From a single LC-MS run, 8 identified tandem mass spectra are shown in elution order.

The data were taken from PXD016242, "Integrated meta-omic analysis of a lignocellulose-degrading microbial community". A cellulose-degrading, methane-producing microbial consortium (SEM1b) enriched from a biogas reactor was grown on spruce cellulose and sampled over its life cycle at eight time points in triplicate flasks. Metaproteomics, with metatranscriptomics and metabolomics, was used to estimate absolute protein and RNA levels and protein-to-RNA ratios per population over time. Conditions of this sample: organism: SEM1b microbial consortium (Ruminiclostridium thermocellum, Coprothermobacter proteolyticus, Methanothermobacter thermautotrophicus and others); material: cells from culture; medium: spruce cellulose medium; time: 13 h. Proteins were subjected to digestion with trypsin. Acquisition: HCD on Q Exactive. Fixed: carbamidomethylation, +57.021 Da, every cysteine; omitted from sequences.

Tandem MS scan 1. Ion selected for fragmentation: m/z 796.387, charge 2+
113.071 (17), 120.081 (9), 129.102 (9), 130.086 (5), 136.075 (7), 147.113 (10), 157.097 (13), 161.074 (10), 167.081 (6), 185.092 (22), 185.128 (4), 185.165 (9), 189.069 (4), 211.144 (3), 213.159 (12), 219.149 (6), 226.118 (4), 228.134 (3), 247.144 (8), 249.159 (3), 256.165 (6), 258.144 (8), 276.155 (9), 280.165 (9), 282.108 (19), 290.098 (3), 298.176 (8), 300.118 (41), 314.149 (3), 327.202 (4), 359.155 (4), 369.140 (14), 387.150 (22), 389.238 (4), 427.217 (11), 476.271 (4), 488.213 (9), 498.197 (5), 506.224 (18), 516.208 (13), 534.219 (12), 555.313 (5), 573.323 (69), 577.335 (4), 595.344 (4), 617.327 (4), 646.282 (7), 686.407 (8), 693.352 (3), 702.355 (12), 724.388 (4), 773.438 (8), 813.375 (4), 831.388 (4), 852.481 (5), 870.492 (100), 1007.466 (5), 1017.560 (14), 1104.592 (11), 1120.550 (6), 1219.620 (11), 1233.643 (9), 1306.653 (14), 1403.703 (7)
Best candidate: GMPSDSFPSLPSIEK - firm
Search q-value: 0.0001
Peak assignments:
120.08 imm(F)
129.10 y1-H2O
130.09 y1-NH3
147.11 y1
157.10 internal-PS-CO
161.07 a2
167.08 internal-PS-H2O
185.09 internal-PS
189.07 b2
211.14 internal-LP
258.14 y2-H2O
276.16 y2
280.17 internal-PSL-H2O
282.11 internal-PSD-H2O
290.10 internal-SDS
298.18 internal-PSL
300.12 internal-PSD
387.15 internal-PSDS
389.24 y3
427.22 internal-PSIE
476.27 y4
534.22 internal-PSDSF
555.31 y5-H2O
573.32 y5
595.34 internal-PSLPSI
686.41 y6
693.35 y13-H2O++
702.36 y13++
773.44 y7
852.48 y8-H2O
870.49 y8
1017.56 y9
1104.59 y10
1219.62 y11
1306.65 y12
1403.70 y13

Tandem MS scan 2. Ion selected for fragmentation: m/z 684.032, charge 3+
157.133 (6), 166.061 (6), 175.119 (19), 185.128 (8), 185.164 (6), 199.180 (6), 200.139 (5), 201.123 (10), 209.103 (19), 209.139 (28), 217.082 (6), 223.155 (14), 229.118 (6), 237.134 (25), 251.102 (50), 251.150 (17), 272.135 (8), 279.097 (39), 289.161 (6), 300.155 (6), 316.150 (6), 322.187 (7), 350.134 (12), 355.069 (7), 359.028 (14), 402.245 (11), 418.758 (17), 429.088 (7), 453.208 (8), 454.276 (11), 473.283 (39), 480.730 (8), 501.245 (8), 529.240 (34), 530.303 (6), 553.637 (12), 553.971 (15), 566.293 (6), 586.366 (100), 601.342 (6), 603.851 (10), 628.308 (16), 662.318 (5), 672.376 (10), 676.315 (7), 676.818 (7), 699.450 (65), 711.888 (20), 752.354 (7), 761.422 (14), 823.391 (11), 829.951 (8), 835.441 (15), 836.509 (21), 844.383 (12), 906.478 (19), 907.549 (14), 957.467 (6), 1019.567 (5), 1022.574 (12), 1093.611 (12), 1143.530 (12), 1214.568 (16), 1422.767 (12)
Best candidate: DYIHVTDLADAHILALNR - firm
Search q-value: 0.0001
Peak assignments:
157.13 internal-LA-CO
175.12 y1
185.13 internal-LA
201.12 internal-VT
209.10 internal-AH
209.14 internal-HV-CO
217.08 internal-TD
223.16 internal-IH-CO
229.12 internal-DL
237.13 internal-HV
251.10 a2
251.15 internal-IH
272.14 y2-NH3
279.10 b2
289.16 y2
300.16 internal-DLA
316.15 internal-VTD
322.19 internal-AHI
402.25 y3
418.76 y7++
453.21 internal-HVTD
454.28 y8++
473.28 y4
501.25 a4
529.24 b4
553.64 y15+++
553.97 y15+++ iso1
586.37 y5
603.85 y11++
628.31 b5
676.32 b12++
676.82 b12++ iso1
699.45 y6
711.89 y13++
761.42 y14++
829.95 y15++
836.51 y7
844.38 b7
907.55 y8
957.47 b8
1022.57 y9
1093.61 y10
1143.53 b10
1214.57 b11
1422.77 y13

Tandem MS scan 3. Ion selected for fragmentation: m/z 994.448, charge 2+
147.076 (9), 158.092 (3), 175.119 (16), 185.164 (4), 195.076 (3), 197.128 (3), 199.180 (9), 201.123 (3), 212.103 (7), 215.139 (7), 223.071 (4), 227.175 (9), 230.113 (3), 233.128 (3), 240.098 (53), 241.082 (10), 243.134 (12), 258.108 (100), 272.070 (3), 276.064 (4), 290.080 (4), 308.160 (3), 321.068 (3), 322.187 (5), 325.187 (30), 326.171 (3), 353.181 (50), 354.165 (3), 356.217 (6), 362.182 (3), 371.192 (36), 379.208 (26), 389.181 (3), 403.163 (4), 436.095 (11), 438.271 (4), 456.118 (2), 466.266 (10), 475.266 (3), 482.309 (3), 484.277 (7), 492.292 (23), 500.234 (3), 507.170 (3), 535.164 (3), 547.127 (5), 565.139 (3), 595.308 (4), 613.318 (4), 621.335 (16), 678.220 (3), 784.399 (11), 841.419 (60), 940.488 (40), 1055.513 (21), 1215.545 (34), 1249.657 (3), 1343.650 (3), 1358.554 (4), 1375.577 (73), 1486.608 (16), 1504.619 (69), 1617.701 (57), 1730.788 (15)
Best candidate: EQILECCDVGYELGFR - firm
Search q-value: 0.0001
Peak assignments:
158.09 y1-NH3
175.12 y1
199.18 internal-IL-CO
215.14 internal-LE-CO
227.18 internal-IL
230.11 a2
240.10 b2-H2O
241.08 b2-NH3
243.13 internal-LE
258.11 b2
272.07 internal-EC-H2O
276.06 internal-CD
290.08 internal-EC
321.07 internal-CC
322.19 y2
353.18 b3-H2O
354.17 b3-NH3
356.22 internal-ILE
362.18 y3-NH3
371.19 b3
379.21 y3
403.16 internal-LEC
436.10 internal-CCD
466.27 b4-H2O
475.27 y4-NH3
484.28 b4
492.29 y4
535.16 internal-CCDV
565.14 internal-ECCD
595.31 b5-H2O
613.32 b5
621.34 y5
784.40 y6
841.42 y7
940.49 y8
1055.51 y9
1215.55 y10
1358.55 y11-NH3
1375.58 y11
1486.61 y12-H2O
1504.62 y12
1617.70 y13
1730.79 y14

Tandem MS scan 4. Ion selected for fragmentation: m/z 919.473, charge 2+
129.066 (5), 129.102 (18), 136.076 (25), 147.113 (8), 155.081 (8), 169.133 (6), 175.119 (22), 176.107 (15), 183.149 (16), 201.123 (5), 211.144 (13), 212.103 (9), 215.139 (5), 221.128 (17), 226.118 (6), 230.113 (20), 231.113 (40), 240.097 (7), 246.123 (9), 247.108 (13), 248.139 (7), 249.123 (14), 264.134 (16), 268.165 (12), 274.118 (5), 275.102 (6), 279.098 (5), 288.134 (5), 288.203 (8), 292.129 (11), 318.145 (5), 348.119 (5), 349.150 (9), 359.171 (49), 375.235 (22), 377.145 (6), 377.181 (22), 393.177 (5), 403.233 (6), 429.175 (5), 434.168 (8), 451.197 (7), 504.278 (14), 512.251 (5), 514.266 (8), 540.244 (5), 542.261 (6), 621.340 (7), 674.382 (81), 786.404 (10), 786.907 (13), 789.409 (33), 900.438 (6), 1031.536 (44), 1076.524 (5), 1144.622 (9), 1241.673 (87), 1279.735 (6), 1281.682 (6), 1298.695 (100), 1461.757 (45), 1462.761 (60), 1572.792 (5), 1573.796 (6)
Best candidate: FTQYGPLLEDGIESLR - firm
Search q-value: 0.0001
Peak assignments:
136.08 imm(Y)
155.08 internal-GP
175.12 y1
183.15 internal-PL-CO
201.12 internal-SL
211.14 internal-PL
212.10 internal-TQ-H2O
221.13 a2
230.11 internal-TQ
231.11 b2-H2O
249.12 b2
264.13 internal-QY-CO
268.17 internal-GPL
288.20 y2
292.13 internal-QY
318.15 internal-YGP
349.15 internal-QYG
359.17 b3-H2O
375.24 y3
377.18 b3
393.18 internal-TQY
504.28 y4
512.25 a4
540.24 b4
621.34 y11++
674.38 y6
786.40 y14-H2O++
786.91 y14-H2O++ iso1
789.41 y7
900.44 y8-H2O
1031.54 y9
1144.62 y10
1241.67 y11
1298.70 y12
1461.76 y13
1462.76 y13 iso1
1572.79 y14-NH3
1573.80 y14-NH3 iso1

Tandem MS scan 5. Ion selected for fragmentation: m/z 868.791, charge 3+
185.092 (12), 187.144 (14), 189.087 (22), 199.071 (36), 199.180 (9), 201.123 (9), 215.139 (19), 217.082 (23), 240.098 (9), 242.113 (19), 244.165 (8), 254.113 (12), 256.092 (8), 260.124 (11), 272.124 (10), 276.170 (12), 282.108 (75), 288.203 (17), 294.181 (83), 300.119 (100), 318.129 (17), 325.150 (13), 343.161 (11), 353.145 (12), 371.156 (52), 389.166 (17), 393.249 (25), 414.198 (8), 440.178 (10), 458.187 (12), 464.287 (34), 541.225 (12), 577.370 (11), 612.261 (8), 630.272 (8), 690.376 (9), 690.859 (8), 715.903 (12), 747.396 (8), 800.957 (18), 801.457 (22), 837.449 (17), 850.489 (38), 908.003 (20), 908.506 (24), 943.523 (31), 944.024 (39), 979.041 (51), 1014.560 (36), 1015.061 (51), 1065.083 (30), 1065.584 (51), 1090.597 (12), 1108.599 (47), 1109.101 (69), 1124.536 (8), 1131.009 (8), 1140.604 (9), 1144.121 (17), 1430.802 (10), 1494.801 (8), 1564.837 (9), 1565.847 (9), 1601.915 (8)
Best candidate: DTTASTAAADVGIGPTRVDEVIAVFK - firm
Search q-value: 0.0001
Peak assignments:
189.09 a2
199.07 b2-H2O
217.08 b2
242.11 internal-TAS-H2O
260.12 internal-TAS
272.12 internal-DVG
276.17 y2-H2O
294.18 y2
300.12 b3-H2O
318.13 b3
343.16 internal-ADVG
371.16 b4-H2O
389.17 b4
393.25 y3
458.19 b5-H2O
464.29 y4
577.37 y5
630.27 b7-H2O
715.90 y13++
800.96 y15++
801.46 y15++ iso1
850.49 y16++
908.00 y17++
908.51 y17++ iso1
943.52 y18++
944.02 y18++ iso1
979.04 y19++
1014.56 y20++
1015.06 y20++ iso1
1065.08 y21++
1065.58 y21++ iso1
1108.60 y22++
1109.10 y22++ iso1
1144.12 y23++
1430.80 y13

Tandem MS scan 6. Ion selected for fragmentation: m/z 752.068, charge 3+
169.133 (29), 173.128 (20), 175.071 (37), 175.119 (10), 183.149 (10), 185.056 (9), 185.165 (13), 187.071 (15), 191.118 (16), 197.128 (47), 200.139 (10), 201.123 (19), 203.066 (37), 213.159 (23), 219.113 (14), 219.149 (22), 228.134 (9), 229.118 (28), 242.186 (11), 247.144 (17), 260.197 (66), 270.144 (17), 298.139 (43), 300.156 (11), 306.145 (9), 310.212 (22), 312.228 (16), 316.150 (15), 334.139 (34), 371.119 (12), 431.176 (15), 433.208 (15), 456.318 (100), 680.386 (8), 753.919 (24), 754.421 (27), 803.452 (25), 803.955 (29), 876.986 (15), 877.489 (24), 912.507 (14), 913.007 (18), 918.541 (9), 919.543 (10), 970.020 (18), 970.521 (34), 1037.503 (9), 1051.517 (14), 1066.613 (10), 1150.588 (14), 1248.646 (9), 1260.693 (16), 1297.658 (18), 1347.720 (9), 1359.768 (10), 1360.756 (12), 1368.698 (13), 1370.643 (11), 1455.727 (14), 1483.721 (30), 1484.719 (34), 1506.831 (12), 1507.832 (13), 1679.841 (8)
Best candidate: DSIDAFVFVSADRDFIPVIK - good
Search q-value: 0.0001
Peak assignments:
175.07 a2
185.06 b2-H2O
203.07 b2
242.19 y2-H2O
260.20 y2
298.14 b3-H2O
300.16 internal-IDA
310.21 internal-IPV
316.15 b3
334.14 internal-DAF
431.18 b4
433.21 internal-DAFV
456.32 y4
680.39 y12++
753.92 y13++
754.42 y13++ iso1
803.45 y14++
803.96 y14++ iso1
876.99 y15++
877.49 y15++ iso1
912.51 y16++
913.01 y16++ iso1
970.02 y17++
970.52 y17++ iso1
1260.69 y11
1359.77 y12
1506.83 y13
1507.83 y13 iso1

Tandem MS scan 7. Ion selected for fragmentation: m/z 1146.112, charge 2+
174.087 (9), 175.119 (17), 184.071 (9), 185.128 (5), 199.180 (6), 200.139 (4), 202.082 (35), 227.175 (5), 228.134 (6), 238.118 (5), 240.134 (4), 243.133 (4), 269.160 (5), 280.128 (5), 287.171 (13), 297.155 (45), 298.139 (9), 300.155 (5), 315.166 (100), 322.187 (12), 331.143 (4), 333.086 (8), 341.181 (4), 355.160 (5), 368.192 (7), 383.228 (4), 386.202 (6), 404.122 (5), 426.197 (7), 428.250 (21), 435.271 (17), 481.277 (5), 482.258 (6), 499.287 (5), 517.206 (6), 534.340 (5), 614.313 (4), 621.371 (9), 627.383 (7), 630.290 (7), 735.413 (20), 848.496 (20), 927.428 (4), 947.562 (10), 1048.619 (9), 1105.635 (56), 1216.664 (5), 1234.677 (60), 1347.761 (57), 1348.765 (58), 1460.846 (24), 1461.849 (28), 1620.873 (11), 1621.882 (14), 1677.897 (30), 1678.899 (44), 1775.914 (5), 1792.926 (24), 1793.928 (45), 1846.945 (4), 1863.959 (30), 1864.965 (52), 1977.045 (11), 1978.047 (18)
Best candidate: NSIIADGCIIEGTVINSVLFR - firm
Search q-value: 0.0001
Peak assignments:
174.09 a2
175.12 y1
184.07 b2-H2O
185.13 internal-IA
199.18 internal-II-CO
200.14 internal-IN-CO
202.08 b2
227.18 internal-II
228.13 internal-IN
243.13 internal-IE
287.17 a3
297.16 b3-H2O
298.14 b3-NH3
300.16 internal-IAD
315.17 b3
322.19 y2
331.14 internal-GCI
333.09 internal-DGC
404.12 internal-ADGC
428.25 b4
435.27 y3
481.28 b5-H2O
482.26 b5-NH3
499.29 b5
534.34 y4
614.31 b6
621.37 y5
735.41 y6
848.50 y7
927.43 b9-NH3
947.56 y8
1048.62 y9
1105.64 y10
1216.66 y11-H2O
1234.68 y11
1347.76 y12
1348.77 y12 iso1
1460.85 y13
1461.85 y13 iso1
1620.87 y14
1621.88 y14 iso1
1677.90 y15
1678.90 y15 iso1
1792.93 y16
1793.93 y16 iso1
1846.95 y17-NH3
1863.96 y17
1864.97 y17 iso1
1977.05 y18
1978.05 y18 iso1

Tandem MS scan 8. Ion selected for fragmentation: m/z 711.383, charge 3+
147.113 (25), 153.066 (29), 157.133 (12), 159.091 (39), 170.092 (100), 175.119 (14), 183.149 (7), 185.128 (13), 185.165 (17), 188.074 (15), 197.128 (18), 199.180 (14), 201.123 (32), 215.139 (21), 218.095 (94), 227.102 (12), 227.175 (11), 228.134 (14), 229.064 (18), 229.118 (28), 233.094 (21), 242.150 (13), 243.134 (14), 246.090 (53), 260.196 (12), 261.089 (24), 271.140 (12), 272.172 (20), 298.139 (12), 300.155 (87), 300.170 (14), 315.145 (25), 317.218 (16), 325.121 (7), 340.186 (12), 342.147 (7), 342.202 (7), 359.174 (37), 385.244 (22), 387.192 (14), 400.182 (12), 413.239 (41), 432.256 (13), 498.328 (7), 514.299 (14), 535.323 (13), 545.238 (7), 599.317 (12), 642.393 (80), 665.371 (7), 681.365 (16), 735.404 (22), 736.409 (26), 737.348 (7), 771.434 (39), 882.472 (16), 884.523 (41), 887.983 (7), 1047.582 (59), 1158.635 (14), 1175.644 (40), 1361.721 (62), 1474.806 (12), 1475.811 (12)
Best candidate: NMLADIIWQYLEPIREK - good
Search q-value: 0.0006
Peak assignments:
147.11 y1
157.13 internal-LA-CO
159.09 imm(W)
185.13 internal-LA
199.18 internal-II-CO
201.12 internal-DI-CO
215.14 internal-LE-CO
218.10 a2
227.10 internal-EP
227.18 internal-II
229.06 b2-NH3
229.12 internal-DI
243.13 internal-LE
246.09 b2
300.16 internal-LAD
300.17 internal-IW
315.15 internal-WQ
340.19 internal-LEP
342.15 b3-NH3
342.20 internal-DII
359.17 b3
413.24 internal-LADI
432.26 y3
545.24 b5
642.39 y5
681.37 y10++
771.43 y6
884.52 y7
1047.58 y8
1175.64 y9
1361.72 y10
1474.81 y11
1475.81 y11 iso1